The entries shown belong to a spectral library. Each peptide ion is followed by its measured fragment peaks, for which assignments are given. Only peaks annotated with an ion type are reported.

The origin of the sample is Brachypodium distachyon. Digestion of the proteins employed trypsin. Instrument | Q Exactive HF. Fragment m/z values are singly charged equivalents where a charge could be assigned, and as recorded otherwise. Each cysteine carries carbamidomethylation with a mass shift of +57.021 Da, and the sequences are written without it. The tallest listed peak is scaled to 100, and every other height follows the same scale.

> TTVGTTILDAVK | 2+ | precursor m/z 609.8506
<peaks>
> {129.102, 60} <y1-H2O>
> {130.086, 65} <y1-NH3>
> {147.113, 35} <y1>
> {157.097, 26} <internal-VG>
> {159.077, 9} <internal-GT>
> {173.128, 17} <internal-TV-CO>
> {175.107, 59} <a2>
> {185.092, 71} <b2-H2O>
> {187.144, 50} <internal-TI-CO>
> {201.124, 15} <internal-TV>
> {203.103, 62} <b2>
> {215.139, 23} <internal-TI>
> {229.118, 10} <internal-LD>
> {240.132, 9} <internal-TVG-H2O>
> {258.145, 11} <internal-TVG>
> {284.160, 34} <b3-H2O>
> {317.218, 17} <y3>
> {432.246, 17} <y4>
> {545.329, 17} <y5>
> {658.417, 15} <y6>
> {759.461, 19} <y7>
> {860.510, 10} <y8>
> {899.517, 17} <y9-H2O>
> {917.530, 100} <y9>
> {1016.596, 52} <y10>
</peaks>
How sure: 99%